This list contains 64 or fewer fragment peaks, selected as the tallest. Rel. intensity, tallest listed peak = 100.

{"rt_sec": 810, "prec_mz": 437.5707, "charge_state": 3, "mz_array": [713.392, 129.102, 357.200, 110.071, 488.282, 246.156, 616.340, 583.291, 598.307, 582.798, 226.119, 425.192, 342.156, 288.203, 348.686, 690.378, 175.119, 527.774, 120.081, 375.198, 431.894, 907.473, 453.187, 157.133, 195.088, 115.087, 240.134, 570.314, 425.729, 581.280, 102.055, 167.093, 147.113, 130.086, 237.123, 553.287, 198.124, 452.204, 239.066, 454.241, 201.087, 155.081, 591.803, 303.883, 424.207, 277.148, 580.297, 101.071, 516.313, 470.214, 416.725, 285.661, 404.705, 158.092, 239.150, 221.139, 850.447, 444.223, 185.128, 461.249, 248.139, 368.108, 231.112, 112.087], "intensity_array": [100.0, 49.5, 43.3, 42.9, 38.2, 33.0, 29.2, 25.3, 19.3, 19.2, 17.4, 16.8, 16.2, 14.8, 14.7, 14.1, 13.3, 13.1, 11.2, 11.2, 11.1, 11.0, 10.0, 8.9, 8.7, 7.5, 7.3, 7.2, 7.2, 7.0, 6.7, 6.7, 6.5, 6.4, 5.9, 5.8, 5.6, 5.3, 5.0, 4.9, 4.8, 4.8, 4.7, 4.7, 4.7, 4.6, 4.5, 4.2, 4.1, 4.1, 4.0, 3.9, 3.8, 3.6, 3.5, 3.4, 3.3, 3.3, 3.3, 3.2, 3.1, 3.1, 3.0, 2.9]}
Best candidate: KQFGHPQIEAR, probability 99%
Mods: none; Molecular formula: C58H91N19O16; Theoretical neutral mass: 1309.6891 Da; Precursor error: +0.9 ppm; Explained intensity: 74%; Bond coverage: 10 of 10; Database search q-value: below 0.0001; From protein: Spectrin beta chain, erythrocytic (SPTB, P11277); Residues: 707-717; Protein's organism: Homo sapiens; Observed mass: 1309.690 Da; Residues whose order the peaks leave open: none
Peak labels:
imm. Q 101.07
imm. E 102.06
imm. H 110.07
imm. R-NH3 112.09
b2-H2O++ 120.08
y1-NH3 158.09
GH-CO internal 167.09
y1 175.12
GH internal 195.09
PQ-CO internal 198.12
EA internal 201.09
PQ internal 226.12
b2-H2O 239.15
b2-NH3 240.13
y2 246.16
FGH internal 342.16
y6-NH3++ 348.69
y6++ 357.20
y3 375.20
y7-H2O++ 416.73
y7++ 425.73
prec-NH3+++ 431.89
b4-NH3 444.22
y8++ 454.24
b4 461.25
QFGH internal 470.21
y4 488.28
y9++ 527.77
a5 570.31
b5-H2O 580.30
b5-NH3 581.28
y10-H2O++ 582.80
y10-NH3++ 583.29
y10++ 591.80
b5 598.31
y5 616.34
y6 713.39
y7 850.45
y8 907.47

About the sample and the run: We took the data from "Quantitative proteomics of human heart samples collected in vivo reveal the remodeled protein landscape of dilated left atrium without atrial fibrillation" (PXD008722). Taxon: Homo sapiens. Sample conditions: material: right atrium biopsy; clinical group: mitral valve regurgitation; fraction: 5. The digestion used trypsin. Which instrument and fragmentation? Q Exactive and HCD.